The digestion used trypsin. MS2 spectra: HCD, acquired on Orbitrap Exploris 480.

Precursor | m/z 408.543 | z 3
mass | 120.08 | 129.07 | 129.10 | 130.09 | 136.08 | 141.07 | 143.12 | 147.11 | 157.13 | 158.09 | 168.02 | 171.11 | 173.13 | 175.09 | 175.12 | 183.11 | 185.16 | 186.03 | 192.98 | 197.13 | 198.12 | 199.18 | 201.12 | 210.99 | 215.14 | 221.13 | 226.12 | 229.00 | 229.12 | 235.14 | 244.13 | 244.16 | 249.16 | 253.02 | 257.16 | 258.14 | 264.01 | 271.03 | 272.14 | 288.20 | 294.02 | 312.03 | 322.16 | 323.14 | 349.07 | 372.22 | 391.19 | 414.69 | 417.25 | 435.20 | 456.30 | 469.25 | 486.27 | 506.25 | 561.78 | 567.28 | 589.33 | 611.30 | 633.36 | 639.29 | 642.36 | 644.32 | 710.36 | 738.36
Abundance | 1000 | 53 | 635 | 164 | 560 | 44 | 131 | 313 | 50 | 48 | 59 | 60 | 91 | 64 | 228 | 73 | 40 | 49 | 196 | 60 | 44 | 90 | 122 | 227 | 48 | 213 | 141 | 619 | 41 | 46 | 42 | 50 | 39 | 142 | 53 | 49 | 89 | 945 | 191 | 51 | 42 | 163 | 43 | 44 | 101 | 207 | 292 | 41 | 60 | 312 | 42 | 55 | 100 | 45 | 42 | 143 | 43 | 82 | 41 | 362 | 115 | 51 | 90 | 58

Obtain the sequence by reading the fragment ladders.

Since the precursor at m/z 408.543 has charge 3+, its neutral mass is 1222.607 Da.

y ions, from the C-terminus, starting at water plus a proton (19.018):
y1 147.11: +128.09 = K
y3 372.22: +225.11 = a gap consistent with P + Q
y4 486.27: +114.05 = N
y(n) 642.36: +156.09 = a gap consistent with R, or G + V
Going from the last y ion to the whole peptide (MH+): 581.25 = residues left unassigned

b series from the N-terminal end, starting value H+ (1.007):
b2 272.14: +271.13 = a gap consistent with D + R
b3 435.20: +163.06 = Y
b5 639.29: +204.09 = a gap consistent with F + G
b6 738.36: +99.07 = V

b 435.20 plus y 642.36 differs from the neutral mass plus two protons by 147.06 = F
b 639.29 plus y 642.36 differs from the neutral mass plus two protons by 57.03 = G

These singly charged ions give only part of the sequence: (271.13 Da)YFGVN(225.11 Da)K.

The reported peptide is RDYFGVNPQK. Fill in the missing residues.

- RD: calculated 271.128, observed 271.13
- PQ: calculated 225.111, observed 225.11
The peptide's calculated mass is 1222.609 Da.

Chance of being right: 99%
Annotated peaks: {"120.08": "F immonium", "129.10": "y1-H2O", "130.09": "y1-NH3", "136.08": "Y immonium", "147.11": "y1", "257.16": "y2-H2O", "258.14": "y2-NH3", "272.14": "b2", "372.22": "y3", "435.20": "b3", "469.25": "y4-NH3", "486.27": "y4", "611.30": "a5", "639.29": "b5", "642.36": "y6", "710.36": "a6", "738.36": "b6"}